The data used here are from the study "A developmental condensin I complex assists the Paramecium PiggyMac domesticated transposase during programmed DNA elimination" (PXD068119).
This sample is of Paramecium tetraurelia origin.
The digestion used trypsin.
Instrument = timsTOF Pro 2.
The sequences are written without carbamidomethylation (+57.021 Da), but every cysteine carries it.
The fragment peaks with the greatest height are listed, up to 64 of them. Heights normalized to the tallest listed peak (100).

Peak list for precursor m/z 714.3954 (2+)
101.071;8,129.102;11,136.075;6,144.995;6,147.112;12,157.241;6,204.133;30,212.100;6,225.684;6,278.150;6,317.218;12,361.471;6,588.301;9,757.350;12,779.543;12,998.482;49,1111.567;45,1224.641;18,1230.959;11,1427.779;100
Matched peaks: parent at 1427.779; b8 at 998.482; b9 at 1111.567; y2 at 204.133; b10 at 1224.641; b6 at 757.350; y3 at 317.218; y1 at 147.112; y1-H2O at 129.102; Q immonium at 101.071
Proposed peptides:
1. ERLDNELQIIGK - fairly high, 90%
Formula: C61H106N18O21; Precursor mass error: -1.2 ppm; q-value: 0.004; Observed mass: 1426.776 Da; Stretches of unproven order: E1-E6, L7-Q8